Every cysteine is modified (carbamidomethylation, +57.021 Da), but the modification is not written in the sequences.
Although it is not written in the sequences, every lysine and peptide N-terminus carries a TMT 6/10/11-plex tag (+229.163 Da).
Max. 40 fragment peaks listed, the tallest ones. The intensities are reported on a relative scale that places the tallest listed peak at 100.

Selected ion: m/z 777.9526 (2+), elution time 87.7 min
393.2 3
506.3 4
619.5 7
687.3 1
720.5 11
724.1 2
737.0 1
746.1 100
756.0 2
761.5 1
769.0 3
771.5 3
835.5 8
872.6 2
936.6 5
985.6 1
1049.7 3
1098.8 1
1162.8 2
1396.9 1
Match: YLLTPSM[Oxidation]QK (very strong, 99%)
Mods: oxidation on M7; Explained intensity: 26%; Bonds covered: 4 of 8; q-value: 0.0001; From protein: Proteasome assembly chaperone 2 (PSMG2, Q969U7); Residues: 141-149; Organism: Homo sapiens; Measured neutral mass: 1553.891 Da
Assignments:
- b(4)+, 720.5
- y(5)+, 835.5
- b(3)+, 619.5
- y(6)+, 936.6
- b(2)+, 506.3
- y(7)+, 1049.7
- precursor-H2O++, 769.0
- b(1)+, 393.2

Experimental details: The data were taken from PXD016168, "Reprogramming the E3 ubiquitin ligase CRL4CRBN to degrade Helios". The sample material stems from Homo sapiens. The sample: run type: fraction series; strain: Jurkat; material: cells; health: T-cell acute lymphoblastic leukemia cell line; time: 4 hours; tmt channels: vehicle (DMSO) x3, ALV1 1 µM, ALV2 1 µM; fraction: 14. The enzyme used for digestion was trypsin. These are CID spectra acquired on Orbitrap Fusion Lumos. Expect fragment mass errors of up to 0.5 m/z.